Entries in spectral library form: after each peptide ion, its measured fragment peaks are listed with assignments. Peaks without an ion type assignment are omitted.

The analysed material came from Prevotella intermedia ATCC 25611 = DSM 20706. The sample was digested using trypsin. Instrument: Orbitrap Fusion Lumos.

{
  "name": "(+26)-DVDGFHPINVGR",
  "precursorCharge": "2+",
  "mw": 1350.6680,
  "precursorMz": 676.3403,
  "mass": [110.071,112.086,114.055,120.080,158.092,175.118,213.123,228.133,232.139,235.118,241.118,257.139,285.135,325.187,328.197,331.209,342.155,356.144,396.727,413.166,445.250,457.184,470.262,498.773,556.286,558.335,605.819,606.322,655.387,667.336,669.295,679.280,697.293,792.445,939.513,996.534,1111.561,1112.562],
  "relInt": [31,2,2,8,3,9,43,3,5,3,16,3,2,4,3,3,7,12,10,31,7,3,3,6,4,4,5,5,100,3,3,3,8,26,4,10,14,14],
  "label": ["H immonium","R-NH3 immonium","a_1","F immonium","y_1-NH3","y_1","a_2","internal IN","y_2","internal HP","b_2","internal FH-CO","internal FH","internal PIN","y_6²⁺","y_3","internal GFH","b_3","y_7²⁺","b_4","y_4","internal DGFH","y_8²⁺","y_9²⁺","y_10²⁺","y_5","y_11²⁺","y_11²⁺ iso1","y_6","precursor-H2O²⁺","a_6","b_6-H2O","b_6","y_7","y_8","y_9","y_10","y_10 iso1"]
}
P(correct): 85%

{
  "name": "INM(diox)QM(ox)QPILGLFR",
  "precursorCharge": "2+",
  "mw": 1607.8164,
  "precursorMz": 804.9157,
  "mass": [101.070,120.080,158.092,175.118,183.149,200.139,211.107,211.143,228.134,250.085,276.101,278.080,292.096,305.160,322.187,374.138,391.165,404.160,406.139,435.271,439.131,475.265,492.292,502.196,519.223,553.175,567.190,588.351,602.260,605.377,649.232,666.258,718.461,730.317,777.293,794.318,798.487,815.513,926.545,943.571,1026.608,1073.585,1090.606,1154.667,1201.638,1218.666,1317.697,1381.697],
  "relInt": [4,4,2,14,1,2,3,1,12,2,6,9,9,3,13,3,12,2,8,6,5,1,38,3,5,6,3,2,4,26,2,5,5,2,2,3,3,100,10,29,15,2,11,7,2,5,8,5],
  "label": ["Q immonium","F immonium","y_1-NH3","y_1","internal PI-CO","a_2","b_2-NH3","internal PI","b_2","internal NM(diox)-CO","internal QM(ox)","internal NM(diox)","internal M(diox)Q","y_2-NH3","y_2","b_3-NH3","b_3","internal QM(ox)Q","internal NM(diox)Q","y_3","internal M(diox)QM(ox)","y_4-NH3","y_4","b_4-NH3","b_4","internal NM(diox)QM(ox)","internal M(diox)QM(ox)Q","y_5-NH3","b_5-CH4SO","y_5","b_5-NH3","b_5","y_6","b_6-CH4SO","b_6-NH3","b_6","y_7-NH3","y_7","y_8-NH3","y_8","y_9-CH4SO","y_9-NH3","y_9","y_10-CH4SO","y_10-NH3","y_10","y_11-CH4SO","y_11"]
}
P(correct): 90%

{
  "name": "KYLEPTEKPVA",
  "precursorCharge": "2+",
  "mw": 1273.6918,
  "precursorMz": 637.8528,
  "mass": [101.107,102.055,136.076,286.176,310.139,328.151,359.194,405.251,456.245,516.283,534.293,535.290,652.367,741.415,861.434,870.462,983.545,989.533],
  "relInt": [9,18,49,70,16,38,14,21,100,16,39,19,34,79,44,18,22,50],
  "label": ["a_1","E immonium","Y immonium","y_3","internal EPT-H2O","internal EPT","internal TEK","b_3","internal PTEK","b_4-H2O","b_4","b_9-NH3²⁺","internal PTEKPV","y_7","b_7","y_8","y_9","b_8"]
}
P(correct): 99%

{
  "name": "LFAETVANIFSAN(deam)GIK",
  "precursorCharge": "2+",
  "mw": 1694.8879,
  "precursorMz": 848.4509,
  "mass": [120.080,129.102,130.086,147.112,171.113,173.128,186.087,191.118,201.087,201.123,213.087,219.113,228.134,231.097,233.165,260.197,261.159,284.124,286.140,299.171,302.134,317.218,330.145,332.197,348.155,375.204,398.237,432.245,449.203,461.238,503.282,544.278,572.305,590.315,643.346,719.375,737.383,829.415,850.469,947.484,964.510,1017.537,1035.548,1134.617,1217.648,1235.664,1347.691,1364.704,1417.732,1435.751,1436.747],
  "relInt": [54,12,7,21,5,10,6,8,17,10,14,17,10,5,100,12,72,22,5,13,20,34,8,28,18,5,4,49,8,10,23,8,8,39,7,5,57,5,21,8,39,4,61,26,5,22,4,12,6,10,14],
  "label": ["F immonium","y_1-H2O","y_1-NH3","y_1","internal VA","internal TV-CO","internal AN","internal FA-CO","internal AE","internal TV","internal ET-H2O","internal FA","internal NI","internal ET","a_2","y_2","b_2","internal AET-H2O","internal N(deam)GI","internal ANI","internal AET","y_3","internal FAE-H2O","b_3","internal FAE","internal NIF","internal VANI","y_4","internal FAET","b_4","y_5","b_5-H2O","y_6-H2O","y_6","b_6-H2O","y_7-H2O","y_7","b_8-NH3","y_8","y_9-NH3","y_9","y_10-H2O","y_10","y_11","y_12-H2O","y_12","y_13-NH3","y_13","y_14-H2O","y_14","y_14 iso1"]
}
P(correct): 99%

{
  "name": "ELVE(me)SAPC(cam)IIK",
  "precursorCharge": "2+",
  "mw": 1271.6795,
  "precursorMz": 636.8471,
  "mass": [102.055,129.102,130.086,147.112,185.165,203.102,213.087,213.160,215.139,225.123,230.096,231.098,243.134,258.091,260.197,312.155,315.685,324.191,329.128,330.165,342.202,351.203,371.174,373.280,416.160,442.212,457.244,467.250,484.258,506.777,533.311,630.364,701.401,770.424,788.432,913.480,931.490,1030.558],
  "relInt": [3,8,5,12,4,1,4,3,100,13,2,2,89,12,9,3,6,10,2,4,13,2,26,5,3,4,11,2,12,2,6,71,28,2,81,7,74,34],
  "label": ["a_1","y_1-H2O","y_1-NH3","y_1","internal LV-CO","internal E(me)S-CO","internal E(me)S-H2O","internal LV","a_2","b_2-H2O","internal PC(cam)-CO","internal E(me)S","b_2","internal PC(cam)","y_2","internal VE(me)S-H2O","y_5²⁺","b_3-H2O","internal APC(cam)","internal VE(me)S","b_3","y_6²⁺","internal PC(cam)I","y_3","internal SAPC(cam)","internal APC(cam)I","y_8-H2O²⁺","b_4-H2O","internal PC(cam)II","y_9-H2O²⁺","y_4","y_5","y_6","y_7-H2O","y_7","y_8-H2O","y_8","y_9"]
}
P(correct): 90%